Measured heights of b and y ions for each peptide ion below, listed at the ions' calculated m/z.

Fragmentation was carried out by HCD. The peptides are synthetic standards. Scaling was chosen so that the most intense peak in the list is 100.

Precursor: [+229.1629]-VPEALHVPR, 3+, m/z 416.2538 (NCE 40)
175.119,33 (y1)
254.653,46 (y4²⁺)
272.172,62 (y2)
311.195,3 (y5²⁺)
329.239,100 (b1)
346.714,1 (y6²⁺)
371.240,41 (y3)
411.235,1 (y7²⁺)
426.291,2 (b2)
438.761,1 (b6²⁺)
459.761,2 (y8²⁺)
508.299,37 (y4)
555.334,45 (b3)
621.383,5 (y5)
626.371,28 (b4)
692.420,3 (y6)
739.455,8 (b5)
821.463,1 (y7)

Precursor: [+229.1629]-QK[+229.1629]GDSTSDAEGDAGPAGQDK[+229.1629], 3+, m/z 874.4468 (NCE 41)
358.229,9 (b1)
376.276,63 (y1)
386.758,4 (b3²⁺)
422.740,6 (y6²⁺)
444.271,58 (b4²⁺)
487.787,6 (b5²⁺)
491.303,29 (y2)
538.311,8 (b6²⁺)
581.827,6 (b7²⁺)
619.361,12 (y3)
639.341,100 (b8²⁺)
674.859,16 (b9²⁺)
676.383,41 (y4)
715.487,4 (b2)
739.380,13 (b10²⁺)
747.420,18 (y5)
767.891,7 (b11²⁺)
825.405,43 (b12²⁺)
844.473,26 (y6)
860.923,7 (b13²⁺)
887.535,11 (b4)
889.434,6 (b14²⁺)
901.494,22 (y7)
972.531,12 (y8)
1123.532,3 (b19²⁺)
1144.580,7 (y10)
1277.674,8 (b8)

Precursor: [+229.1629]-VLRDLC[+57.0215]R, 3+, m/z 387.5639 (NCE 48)
175.119,100 (y1)
299.716,20 (b3²⁺)
329.239,100 (b1)
335.150,38 (y2)
357.229,58 (b4²⁺)
360.185,1 (y5²⁺)
413.771,2 (b5²⁺)
416.727,6 (y6²⁺)
442.323,22 (b2)
448.234,41 (y3)
563.261,20 (y4)

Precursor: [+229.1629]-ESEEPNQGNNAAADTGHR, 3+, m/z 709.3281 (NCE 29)
175.119,7 (y1)
312.178,2 (y2)
328.659,2 (y6²⁺)
359.213,3 (b1)
364.178,2 (y7²⁺)
369.199,5 (y3)
399.696,2 (y8²⁺)
446.245,3 (b2)
456.718,4 (y9²⁺)
470.247,24 (y4)
513.739,4 (y10²⁺)
542.250,7 (y11²⁺)
575.287,16 (b3)
585.274,16 (y5)
606.279,3 (y12²⁺)
656.311,35 (y6)
704.330,100 (b4)
711.827,6 (y14²⁺)
727.348,52 (y7)
798.385,23 (y8)
801.383,3 (b5)
912.428,17 (y9)
915.426,23 (b6)
1026.471,11 (y10)
1043.484,11 (b7)
1083.493,27 (y11)
1100.506,7 (b8)
1211.551,2 (y12)
1214.549,5 (b9)
1325.594,1 (y13)
1328.592,1 (b10)

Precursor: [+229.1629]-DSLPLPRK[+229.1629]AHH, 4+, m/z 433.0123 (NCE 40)
156.077,100 (y1)
345.197,38 (b1)
432.229,45 (b2)
455.959,2 (b8³⁺)
479.638,2 (b9³⁺)
487.796,16 (y6²⁺)
504.806,2 (b7²⁺)
525.324,8 (b10³⁺)
544.338,4 (y7²⁺)
545.313,33 (b3)
592.864,18 (y8²⁺)
642.366,3 (b4)
649.406,2 (y9²⁺)
683.435,1 (b8²⁺)
755.450,3 (b5)

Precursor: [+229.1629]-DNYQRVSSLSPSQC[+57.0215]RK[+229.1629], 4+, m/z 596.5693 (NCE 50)
345.197,63 (b1)
346.707,4 (y3²⁺)
376.276,61 (y1)
410.737,2 (y4²⁺)
453.735,18 (b5²⁺)
459.240,100 (b2)
460.249,18 (y10³⁺)
502.779,15 (y6²⁺)
546.295,14 (y7²⁺)
546.785,16 (b7²⁺)
590.301,30 (b8²⁺)
602.837,5 (y8²⁺)
622.303,41 (b3)
646.353,7 (y9²⁺)
646.843,15 (b9²⁺)
680.360,2 (y15³⁺)
689.869,11 (y10²⁺)
690.359,18 (b10²⁺)
739.403,5 (y11²⁺)
750.362,24 (b4)
846.431,4 (b13²⁺)
907.498,2 (y5)
926.446,2 (b14²⁺)
1004.551,6 (y6)
1005.531,4 (b6)
1091.583,4 (y7)
1092.564,3 (b7)
1179.596,3 (b8)

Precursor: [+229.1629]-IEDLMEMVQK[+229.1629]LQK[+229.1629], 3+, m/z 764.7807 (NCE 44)
343.254,53 (b1)
376.276,64 (y1)
472.297,29 (b2)
487.842,10 (y4²⁺)
504.334,40 (y2)
551.871,12 (y5²⁺)
587.324,100 (b3)
601.405,9 (y6²⁺)
617.418,32 (y3)
666.926,9 (y7²⁺)
700.408,35 (b4)
731.447,5 (y8²⁺)
796.967,5 (y9²⁺)
831.448,24 (b5)
838.462,12 (b10²⁺)
853.509,10 (y10²⁺)
895.004,5 (b11²⁺)
911.023,5 (y11²⁺)
959.033,3 (b12²⁺)
960.491,38 (b6)
974.676,9 (y4)
1091.531,18 (b7)
1102.735,8 (y5)
1190.600,9 (b8)
1201.803,3 (y6)
1318.658,4 (b9)
1332.844,2 (y7)
1461.886,1 (y8)

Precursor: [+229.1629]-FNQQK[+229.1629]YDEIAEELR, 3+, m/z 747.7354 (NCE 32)
175.119,42 (y1)
288.203,100 (y2)
377.239,13 (b1)
417.246,18 (y3)
491.282,8 (b2)
546.288,3 (y4)
552.832,21 (b5²⁺)
617.325,8 (y5)
619.340,5 (b3)
634.364,13 (b6²⁺)
691.877,79 (b7²⁺)
730.409,11 (y6)
756.398,37 (b8²⁺)
811.933,5 (y11²⁺)
812.940,24 (b9²⁺)
848.459,18 (b10²⁺)
859.452,26 (y7)
875.962,5 (y12²⁺)
912.980,29 (b11²⁺)
932.984,13 (y13²⁺)
974.479,5 (y8)
977.502,53 (b12²⁺)
1034.044,13 (b13²⁺)
1137.542,5 (y9)

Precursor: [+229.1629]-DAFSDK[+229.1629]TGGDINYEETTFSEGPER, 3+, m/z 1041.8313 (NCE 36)
175.119,21 (y1)
345.197,27 (b1)
401.214,4 (y3)
416.234,12 (b2)
458.236,45 (y4)
561.813,8 (b6²⁺)
563.303,11 (b3)
587.278,4 (y5)
612.337,6 (b7²⁺)
640.848,5 (b8²⁺)
650.335,5 (b4)
669.359,5 (b9²⁺)
674.310,10 (y6)
726.872,100 (b10²⁺)
765.362,43 (b5)
783.414,16 (b11²⁺)
821.379,10 (y7)
840.436,35 (b12²⁺)
921.967,13 (b13²⁺)
922.427,15 (y8)
986.489,20 (b14²⁺)
1023.474,19 (y9)
1051.010,14 (b15²⁺)
1101.534,8 (b16²⁺)
1122.620,2 (b6)
1152.058,4 (b17²⁺)
1152.517,20 (y10)
1180.066,28 (y19²⁺)
1225.592,2 (b18²⁺)
1237.580,3 (y20²⁺)
1281.096,5 (y21²⁺)
1281.559,21 (y11)
1333.629,4 (b20²⁺)
1354.630,5 (y22²⁺)
1390.148,9 (y23²⁺)
1444.623,13 (y12)
1452.737,4 (b10)
1475.188,8 (b23²⁺)
1558.666,10 (y13)
1671.750,15 (y14)
1843.798,2 (y16)
1900.820,3 (y17)

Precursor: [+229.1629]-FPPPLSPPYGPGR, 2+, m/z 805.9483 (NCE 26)
377.239,100 (b1)
386.215,1 (y4)
474.291,8 (b2)
520.780,4 (y10²⁺)
569.306,19 (y11²⁺)
617.833,90 (y12²⁺)
743.383,7 (y7)
781.481,1 (b5)
830.416,3 (y8)
868.513,5 (b6)
1040.552,5 (y10)
1137.605,8 (y11)
1234.658,49 (y12)

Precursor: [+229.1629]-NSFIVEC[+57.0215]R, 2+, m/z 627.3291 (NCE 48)
175.119,61 (y1)
335.150,79 (y2)
344.213,33 (b1)
431.245,85 (b2)
464.192,7 (y3)
563.261,9 (y4)
578.314,100 (b3)
691.398,34 (b4)
790.466,8 (b5)
910.445,7 (y7)

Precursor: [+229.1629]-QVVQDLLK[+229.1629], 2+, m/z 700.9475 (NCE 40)
358.229,100 (b1)
359.239,8 (y4²⁺)
376.276,58 (y1)
457.297,55 (b2)
489.360,21 (y2)
556.366,26 (b3)
602.444,32 (y3)
684.424,9 (b4)
717.471,12 (y4)
799.451,35 (b5)
845.529,12 (y5)
912.535,10 (b6)
944.598,11 (y6)
1025.619,6 (b7)
1043.666,8 (y7)